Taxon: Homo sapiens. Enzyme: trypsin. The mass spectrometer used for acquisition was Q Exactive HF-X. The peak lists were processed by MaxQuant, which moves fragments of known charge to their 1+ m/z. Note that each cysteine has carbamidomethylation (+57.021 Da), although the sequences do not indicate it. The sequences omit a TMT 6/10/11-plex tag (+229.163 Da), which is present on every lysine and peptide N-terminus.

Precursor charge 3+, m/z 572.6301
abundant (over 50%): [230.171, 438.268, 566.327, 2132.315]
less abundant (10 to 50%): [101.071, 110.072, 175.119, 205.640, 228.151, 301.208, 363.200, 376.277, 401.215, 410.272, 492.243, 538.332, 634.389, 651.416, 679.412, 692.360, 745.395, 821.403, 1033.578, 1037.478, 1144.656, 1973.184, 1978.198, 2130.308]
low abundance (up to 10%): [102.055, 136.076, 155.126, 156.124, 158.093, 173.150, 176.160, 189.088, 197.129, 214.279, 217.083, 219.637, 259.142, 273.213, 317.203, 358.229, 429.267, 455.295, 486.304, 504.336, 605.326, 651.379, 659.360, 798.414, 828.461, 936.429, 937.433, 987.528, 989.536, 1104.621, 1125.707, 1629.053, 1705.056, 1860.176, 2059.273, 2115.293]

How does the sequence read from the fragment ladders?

For precursor m/z 572.6301 and charge 3+: neutral mass 1714.868 Da.

y series, read from the C-terminus, beginning at water plus a proton (19.018):
y1 175.119: +156.101 = R
y3 363.200: +188.081 = a gap (could be G + M, or S + T, in either order)
y4 492.243: +129.043 = E
y5 605.326: +113.083 = L/I
y6 692.360: +87.034 = S
y7 821.403: +129.043 = E
y8 936.429: +115.026 = D
y9 1037.478: +101.049 = T
Final y -> MH+: 678.40 = residues left unassigned

b ladder as read from the N-terminus, with a proton (1.007) as the base:
b1 301.208: +300.201 = A with the terminal +229.16
b2 438.268: +137.060 = H
b3 566.327: +128.059 = Q
b4 679.412: +113.085 = L/I

Sequence with mass gaps: AHQLTDESLE<gap 188.081>R. Any L could be I.

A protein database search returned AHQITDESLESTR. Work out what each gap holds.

Gap 188.081 -> ST (188.080)
Its calculated mass is 1714.869 Da, and the precursor gives 1714.868.

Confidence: confident, 99%
Interpreted peaks: b3 = 566.327, b2 = 438.268, cleaved tag = 230.171, y1 = 175.119, imm. Q = 101.071, a3 = 538.332, b1 = 301.208, y9 = 1037.478, y6 = 692.360, y7 = 821.403, imm. H = 110.072, y3 = 363.200, a2 = 410.272, a4 = 651.416, y4 = 492.243, b4 = 679.412, b2^2 = 219.637, imm. E = 102.055, internal-TD = 217.083, y1-NH3 = 158.093, a1 = 273.213, y5 = 605.326, y8 = 936.429, y2-NH3 = 259.142, internal-ST = 189.088